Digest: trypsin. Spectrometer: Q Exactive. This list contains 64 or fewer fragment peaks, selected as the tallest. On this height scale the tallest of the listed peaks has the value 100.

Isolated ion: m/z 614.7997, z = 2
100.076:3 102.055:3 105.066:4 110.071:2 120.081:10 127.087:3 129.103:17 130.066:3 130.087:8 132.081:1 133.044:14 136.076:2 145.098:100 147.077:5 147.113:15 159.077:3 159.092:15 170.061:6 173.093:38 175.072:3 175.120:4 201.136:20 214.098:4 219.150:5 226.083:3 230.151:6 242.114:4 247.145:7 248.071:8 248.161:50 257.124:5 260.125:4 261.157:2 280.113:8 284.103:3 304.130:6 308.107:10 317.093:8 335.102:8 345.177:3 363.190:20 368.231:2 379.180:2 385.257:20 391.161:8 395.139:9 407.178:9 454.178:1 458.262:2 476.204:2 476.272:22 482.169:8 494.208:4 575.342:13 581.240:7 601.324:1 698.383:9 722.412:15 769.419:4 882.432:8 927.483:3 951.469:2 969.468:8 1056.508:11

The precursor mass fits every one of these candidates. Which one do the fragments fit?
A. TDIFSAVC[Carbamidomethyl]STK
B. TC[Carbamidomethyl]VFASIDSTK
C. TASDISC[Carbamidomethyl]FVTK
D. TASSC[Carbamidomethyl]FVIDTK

Result: D, TASSC[Carbamidomethyl]FVIDTK. Ion matches (b and y): 2 for A, 2 for B, 6 for C and 10 for D.

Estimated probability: 99%
Annotated peaks: 120.08 is imm(F), 129.10 is y1-H2O, 130.09 is y1-NH3, 133.04 is imm(C(cam)), 145.10 is a2, 147.08 is internal SS-CO, 147.11 is y1, 159.08 is internal AS, 173.09 is b2, 175.07 is internal SS, 219.15 is internal FV-CO, 230.15 is y2-H2O, 242.11 is b3-H2O, 247.15 is internal FV, 248.07 is internal SC[Carbamidomethyl], 248.16 is y2, 260.13 is b3, 280.11 is internal C[Carbamidomethyl]F-CO, 308.11 is internal C[Carbamidomethyl]F, 317.09 is internal SSC[Carbamidomethyl]-H2O, 335.10 is internal SSC[Carbamidomethyl], 345.18 is y3-H2O, 363.19 is y3, 395.14 is internal SC[Carbamidomethyl]F, 407.18 is internal C[Carbamidomethyl]FV, 458.26 is y4-H2O, 476.27 is y4, 482.17 is internal SSC[Carbamidomethyl]F, 494.21 is internal SC[Carbamidomethyl]FV, 575.34 is y5, 722.41 is y6, 951.47 is y8-H2O, 969.47 is y8, 1056.51 is y9